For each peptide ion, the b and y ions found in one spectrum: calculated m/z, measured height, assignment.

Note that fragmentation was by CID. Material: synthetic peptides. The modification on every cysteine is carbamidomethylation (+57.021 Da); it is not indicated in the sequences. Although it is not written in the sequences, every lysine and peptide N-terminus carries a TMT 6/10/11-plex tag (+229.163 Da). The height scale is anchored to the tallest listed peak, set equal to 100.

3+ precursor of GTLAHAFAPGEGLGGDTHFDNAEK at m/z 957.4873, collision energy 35
[
998.562	100 "b8"
936.950	72 "y16++"
927.525	71 "b7"
690.398	57 "y4"
805.425	39 "y5"
572.361	37 "b4"
780.457	33 "b6"
795.391	32 "y13++"
709.419	28 "b5"
710.339	27 "y11++"
1091.032	27 "b20++"
376.276	25 "y1"
1190.600	25 "y8"
840.931	24 "b16++"
1150.051	20 "y20++"
1081.521	19 "y19++"
972.468	18 "y17++"
1089.553	18 "y7"
1248.093	18 "b23++"
1183.572	17 "b22++"
1419.670	17 "y11"
501.323	16 "b3"
576.355	14 "y3"
505.318	13 "y2"
545.280	13 "y7++"
1033.518	13 "b19++"
1281.679	13 "b11"
681.828	12 "y10++"
726.396	12 "b13++"
891.455	12 "b17++"
464.266	11 "b7++"
499.785	11 "b8++"
355.213	10 "b5++"
390.732	10 "b6++"
595.804	10 "y8++"
1680.854	10 "b16"
888.424	9 "y15++"
669.854	8 "b12++"
754.907	8 "b14++"
1185.569	8 "y21++"
766.881	7 "y12++"
1046.003	7 "y18++"
1148.053	7 "b21++"
1872.893	7 "y16"
388.239	6 "b2"
641.343	6 "b11++"
1362.649	6 "y10"
1451.784	6 "b13"
1589.776	6 "y13"
783.417	5 "b15++"
1152.636	5 "b10"
859.913	4 "y14++"
959.984	4 "b18++"
1305.627	4 "y9"
1338.700	4 "b12"
653.317	3 "y9++"
1508.806	3 "b14"
1532.754	3 "y12"
1095.615	2 "b9"
1242.111	2 "y22++"
1292.635	2 "y23++"
1775.840	2 "y15"
1781.902	2 "b17"
548.311	1 "b9++"
1565.827	1 "b15"
1718.818	1 "y14"
]

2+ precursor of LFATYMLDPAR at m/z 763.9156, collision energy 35
[
1184.622	100 "b8"
343.254	67 "b1"
490.323	8 "b2"
956.511	7 "b6"
825.471	6 "b5"
1069.595	6 "b7"
1184.577	6 "y10"
561.360	5 "b3"
662.407	5 "b4"
1037.508	5 "y9"
966.471	4 "y8"
865.424	3 "y7"
702.360	2 "y6"
1352.712	2 "b10"
458.236	1 "y4"
571.320	1 "y5"
]

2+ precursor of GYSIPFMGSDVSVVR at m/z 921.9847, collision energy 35
[
1193.598	100 "y11"
650.371	57 "b4"
537.287	45 "b3"
559.356	44 "y5"
1284.613	38 "b10"
894.492	29 "b6"
450.255	13 "b2"
818.437	12 "y8"
1025.533	10 "b7"
1082.554	9 "b8"
1393.714	9 "y13"
1556.778	9 "y14"
1306.682	6 "y12"
1668.850	6 "b14"
949.477	5 "y9"
1096.546	5 "y10"
1383.682	4 "b11"
287.192	3 "b1"
460.288	3 "y4"
747.424	3 "b5"
761.415	3 "y7"
373.256	2 "y3"
674.383	2 "y6"
1569.782	2 "b13"
597.303	1 "y11++"
653.845	1 "y12++"
778.893	1 "y14++"
1169.586	1 "b9"
1470.714	1 "b12"
]

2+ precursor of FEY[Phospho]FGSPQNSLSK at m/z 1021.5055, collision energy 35
[
1002.578	100 "y7"
1146.632	40 "y9"
896.379	33 "b4"
506.281	32 "b2"
463.308	30 "y2"
777.467	26 "y5"
749.311	25 "b3"
663.424	24 "y4"
953.401	24 "b5"
376.276	22 "y1"
1089.610	20 "y8"
1293.700	20 "y10"
377.239	17 "b1"
576.392	14 "y3"
1265.544	13 "b8"
1379.587	13 "b9"
1040.433	11 "b6"
1536.730	11 "y11"
905.525	9 "y6"
1137.486	9 "b7"
1666.735	6 "b12"
1579.703	4 "b11"
1665.772	4 "y12"
1466.619	3 "b10"
501.793	1 "y7++"
]

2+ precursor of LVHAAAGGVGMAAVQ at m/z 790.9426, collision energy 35
[
668.374	100 "b13++"
717.908	68 "b14++"
632.855	46 "b12++"
531.817	13 "b10++"
597.337	10 "b11++"
1005.604	10 "b9"
503.306	5 "b9++"
721.456	5 "b5"
1193.666	5 "b11"
906.536	4 "b8"
576.281	3 "y6"
579.382	3 "b3"
650.419	3 "b4"
732.371	3 "y8"
849.514	3 "b7"
1335.740	3 "b13"
1434.809	3 "b14"
343.254	2 "b1"
388.219	2 "y4"
442.323	2 "b2"
453.772	2 "b8++"
675.349	2 "y7"
1062.626	2 "b10"
1264.703	2 "b12"
860.429	1 "y10"
]

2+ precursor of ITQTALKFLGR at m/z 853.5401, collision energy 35
[
1363.826	100 "y10"
737.974	47 "b9++"
766.484	34 "b10++"
572.361	32 "b3"
343.254	30 "b1"
1033.672	28 "y7"
681.431	27 "b8++"
1134.720	27 "y8"
744.445	25 "b5"
682.417	24 "y10++"
1531.961	24 "b10"
673.408	23 "b4"
1262.778	21 "y9"
607.897	18 "b7++"
962.635	17 "y6"
492.293	16 "y4"
1214.787	16 "b7"
444.302	11 "b2"
1361.856	10 "b8"
1474.940	10 "b9"
345.224	7 "y3"
517.340	7 "y7++"
567.863	6 "y8++"
857.529	5 "b6"
631.893	4 "y9++"
]

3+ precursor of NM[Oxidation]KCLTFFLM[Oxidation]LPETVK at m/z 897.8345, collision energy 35
[
802.487	100 "y5"
945.508	63 "b11++"
815.448	45 "b9++"
758.906	28 "b8++"
685.372	15 "b7++"
915.571	13 "y6"
376.276	12 "y1"
888.966	11 "b10++"
576.392	9 "y3"
1062.607	9 "y7"
848.506	8 "b3"
705.434	5 "y4"
401.747	4 "y5++"
475.344	4 "y2"
611.838	4 "b6++"
842.483	4 "y12++"
1058.556	4 "b13++"
1175.691	4 "y8"
458.289	3 "y6++"
561.314	3 "b5++"
785.941	3 "y11++"
1109.080	3 "b14++"
1158.614	3 "b15++"
1222.669	3 "b6"
1322.759	3 "y9"
344.213	1 "b1"
735.417	1 "y10++"
994.035	1 "b12++"
1369.737	1 "b7"
]

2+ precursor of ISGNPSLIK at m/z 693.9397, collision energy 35
[
786.529	100 "y5"
601.351	91 "b4"
376.276	62 "y1"
1044.625	61 "y8"
1011.604	49 "b8"
489.360	33 "y2"
343.254	31 "b1"
602.444	31 "y3"
898.520	27 "b7"
957.593	22 "y7"
430.286	19 "b2"
900.572	14 "y6"
487.308	10 "b3"
785.435	10 "b6"
689.476	5 "y4"
345.242	2 "y4++"
393.768	1 "y5++"
698.403	1 "b5"
]

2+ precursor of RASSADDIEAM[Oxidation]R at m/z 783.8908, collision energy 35
[
932.464	100 "b7"
817.437	85 "b6"
635.318	67 "y5"
750.345	57 "y6"
1174.590	29 "b9"
393.191	13 "y3"
386.271	8 "b1"
1181.510	8 "y11"
702.410	6 "b5"
696.835	5 "b11++"
1245.627	4 "b10"
1392.663	4 "b11"
466.735	3 "b7++"
587.799	3 "b9++"
1045.548	3 "b8"
1110.473	3 "y10"
523.277	2 "b8++"
544.340	2 "b3"
631.372	2 "b4"
865.372	2 "y7"
936.409	2 "y8"
457.308	1 "b2"
522.234	1 "y4"
]